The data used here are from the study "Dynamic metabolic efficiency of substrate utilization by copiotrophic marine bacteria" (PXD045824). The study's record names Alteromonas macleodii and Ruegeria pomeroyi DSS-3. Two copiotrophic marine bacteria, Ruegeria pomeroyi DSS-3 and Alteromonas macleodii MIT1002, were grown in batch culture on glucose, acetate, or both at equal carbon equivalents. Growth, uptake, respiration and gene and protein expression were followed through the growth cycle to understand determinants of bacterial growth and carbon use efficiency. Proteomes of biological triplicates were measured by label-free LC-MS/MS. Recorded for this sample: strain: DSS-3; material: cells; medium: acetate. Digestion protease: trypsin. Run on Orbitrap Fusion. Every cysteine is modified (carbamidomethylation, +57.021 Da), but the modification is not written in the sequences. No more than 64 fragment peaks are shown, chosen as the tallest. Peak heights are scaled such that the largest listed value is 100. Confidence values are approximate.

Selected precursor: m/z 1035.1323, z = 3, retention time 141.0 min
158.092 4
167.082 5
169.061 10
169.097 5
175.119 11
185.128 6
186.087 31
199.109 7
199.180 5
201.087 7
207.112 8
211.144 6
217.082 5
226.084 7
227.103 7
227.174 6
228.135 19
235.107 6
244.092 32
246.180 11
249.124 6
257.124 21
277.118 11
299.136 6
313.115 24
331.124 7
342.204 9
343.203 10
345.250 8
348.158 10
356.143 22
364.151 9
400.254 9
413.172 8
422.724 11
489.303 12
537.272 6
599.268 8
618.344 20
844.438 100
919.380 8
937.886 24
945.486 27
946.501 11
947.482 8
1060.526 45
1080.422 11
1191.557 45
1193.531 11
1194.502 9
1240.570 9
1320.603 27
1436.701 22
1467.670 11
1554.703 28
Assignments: a2 at 158.092, b2-NH3 at 169.061, internal AL at 185.128, b2 at 186.087, internal TP at 199.109, internal LL-CO at 199.180, internal EA at 201.087, internal SF-CO at 207.112, internal ES at 217.082, internal NE-H2O at 226.084, internal PE at 227.103, internal LL at 227.174, internal LN at 228.135, internal SF at 235.107, internal NE at 244.092, y2 at 246.180, internal EF-CO at 249.124, b3 at 257.124, internal EF at 277.118, internal NES-H2O at 313.115, internal NES at 331.124, y3 at 345.250, internal FEA at 348.158, internal PEE at 356.143, internal ESF at 364.151, y8^2+ at 422.724, y5 at 489.303, internal PEEGSV at 599.268, y6 at 618.344, y8 at 844.438, y9 at 945.486, y10 at 1060.526, b10 at 1080.422, y11 at 1191.557, b11 at 1193.531, y12 at 1320.603, y13 at 1467.670, y14 at 1554.703
Candidate sequences:
1) ANASMEEFEALLNESFEMDTPEEGSVVK (very high)
Modified residues: none | Mass error: +2.1 ppm | Explained intensity: 80% | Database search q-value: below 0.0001 | Protein match: 30S ribosomal protein S1 (rpsA, Q5LVA0) | Neutral mass: 3102.375 Da | Order not fixed by the main ion series: A1-N2, S4-A10, L12-E14, P21-E22, G24-S25, V27-K28